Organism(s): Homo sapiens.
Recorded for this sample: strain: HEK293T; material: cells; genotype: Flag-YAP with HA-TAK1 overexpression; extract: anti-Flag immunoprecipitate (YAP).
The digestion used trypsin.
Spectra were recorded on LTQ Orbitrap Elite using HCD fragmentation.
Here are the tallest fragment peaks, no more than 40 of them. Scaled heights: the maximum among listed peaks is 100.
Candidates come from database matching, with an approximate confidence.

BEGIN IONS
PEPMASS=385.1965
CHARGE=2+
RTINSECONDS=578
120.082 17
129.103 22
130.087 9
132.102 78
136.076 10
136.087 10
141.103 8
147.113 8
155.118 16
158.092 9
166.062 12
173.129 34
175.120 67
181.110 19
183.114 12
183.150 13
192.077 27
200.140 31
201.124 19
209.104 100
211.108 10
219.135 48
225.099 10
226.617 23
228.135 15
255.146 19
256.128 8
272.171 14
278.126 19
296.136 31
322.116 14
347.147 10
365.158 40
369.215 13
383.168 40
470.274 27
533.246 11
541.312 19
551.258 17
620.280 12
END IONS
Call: AHSSPASL
Probability: 98%
PTMs: none; Formula: C32H52N10O12; Monoisotopic mass: 768.3766 Da; Error: +2.4 ppm; Species: Homo sapiens; Observed mass: 768.378 Da; Specificity: one end was not made by the enzyme; Stretches of unproven order: A1-H2, P5-A6
What each peak is:
y1: 132.102
y2: 219.135
b2: 209.104
b3: 296.136
b4: 383.168
b6: 551.258
y2-H2O: 201.124
y4-H2O: 369.215
b3-H2O: 278.126
b4-H2O: 365.158
b6-H2O: 533.246
b7-H2O: 620.280
a2: 181.110
int. HS: 225.099
int. SPA: 256.128